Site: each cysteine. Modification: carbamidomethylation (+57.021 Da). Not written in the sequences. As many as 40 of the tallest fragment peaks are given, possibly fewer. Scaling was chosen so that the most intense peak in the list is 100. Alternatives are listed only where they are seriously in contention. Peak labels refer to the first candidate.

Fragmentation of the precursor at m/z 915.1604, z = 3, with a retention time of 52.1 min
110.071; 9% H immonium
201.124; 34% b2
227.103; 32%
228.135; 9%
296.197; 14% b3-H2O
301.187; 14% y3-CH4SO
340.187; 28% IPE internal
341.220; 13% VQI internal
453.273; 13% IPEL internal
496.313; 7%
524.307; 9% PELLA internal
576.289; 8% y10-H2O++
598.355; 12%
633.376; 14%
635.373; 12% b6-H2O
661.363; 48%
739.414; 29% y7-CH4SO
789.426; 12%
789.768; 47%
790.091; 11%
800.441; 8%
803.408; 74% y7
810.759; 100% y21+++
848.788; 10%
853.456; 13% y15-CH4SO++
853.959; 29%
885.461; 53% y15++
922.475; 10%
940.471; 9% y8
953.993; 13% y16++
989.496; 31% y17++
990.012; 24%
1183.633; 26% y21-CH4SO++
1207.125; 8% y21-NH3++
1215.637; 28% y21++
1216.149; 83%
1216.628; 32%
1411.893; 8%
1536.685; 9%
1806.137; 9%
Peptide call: ISIPELLAHPYVQIQTHPVNQM[Oxidation]AK
P(correct): 0.90
Chemical formula: C124H199N33O35S | Mass error: +2.4 ppm | Share of listed intensity explained: 56% | Bonds covered: 7 of 23 | Protein's organism: Homo sapiens | Order taken from the database: I1-S2, P4-L7, P10-T16, P18-K24

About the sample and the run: The origin of the sample is Homo sapiens. Digestion: trypsin. Ions fragmented via HCD.